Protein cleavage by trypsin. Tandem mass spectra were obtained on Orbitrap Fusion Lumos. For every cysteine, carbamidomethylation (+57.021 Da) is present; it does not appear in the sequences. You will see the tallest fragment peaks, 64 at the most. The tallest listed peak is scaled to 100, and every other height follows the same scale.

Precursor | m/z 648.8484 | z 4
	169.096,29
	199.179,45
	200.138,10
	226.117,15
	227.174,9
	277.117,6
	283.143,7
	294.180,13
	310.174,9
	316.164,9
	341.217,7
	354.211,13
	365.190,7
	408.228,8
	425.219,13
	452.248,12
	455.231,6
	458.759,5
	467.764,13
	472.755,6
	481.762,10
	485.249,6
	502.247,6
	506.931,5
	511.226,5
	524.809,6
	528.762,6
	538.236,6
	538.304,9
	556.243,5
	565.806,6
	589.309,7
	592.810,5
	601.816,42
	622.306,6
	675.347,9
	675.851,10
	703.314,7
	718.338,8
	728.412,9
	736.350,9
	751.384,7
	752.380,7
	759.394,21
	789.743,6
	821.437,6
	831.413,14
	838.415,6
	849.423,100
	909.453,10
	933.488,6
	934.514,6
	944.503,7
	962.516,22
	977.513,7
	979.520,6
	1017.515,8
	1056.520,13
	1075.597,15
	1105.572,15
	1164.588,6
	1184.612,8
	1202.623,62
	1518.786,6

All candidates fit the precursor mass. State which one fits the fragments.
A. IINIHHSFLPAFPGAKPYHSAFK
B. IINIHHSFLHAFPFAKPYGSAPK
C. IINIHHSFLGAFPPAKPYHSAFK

Choice A (IINIHHSFLPAFPGAKPYHSAFK). Counting the matched b and y ions gives 19 for A, 10 for B and 17 for C.

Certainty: 99%
Peak labels:
294.180	y2
452.248	y4
589.309	y5
849.423	y7
425.219	y7(2+)
977.513	y8
1105.572	y10
1202.623	y11
601.816	y11(2+)
675.347	y12(2+)
759.394	y14(2+)
227.174	b2
341.217	b3
728.412	b6
408.228	b7(2+)
962.516	b8
481.762	b8(2+)
1075.597	b9
538.304	b9(2+)
831.413	y7-18
1184.612	y11-18
592.810	y11-18(2+)
944.503	b8-18
472.755	b8-18(2+)
199.179	a2
169.096	internal PA
200.138	internal AK
226.117	internal PGA
316.164	internal PAF
354.211	internal PGAK
365.190	internal NIH
485.249	internal HSFL
502.247	internal NIHH
703.314	internal PYHSAF
675.851	y12(2+)+i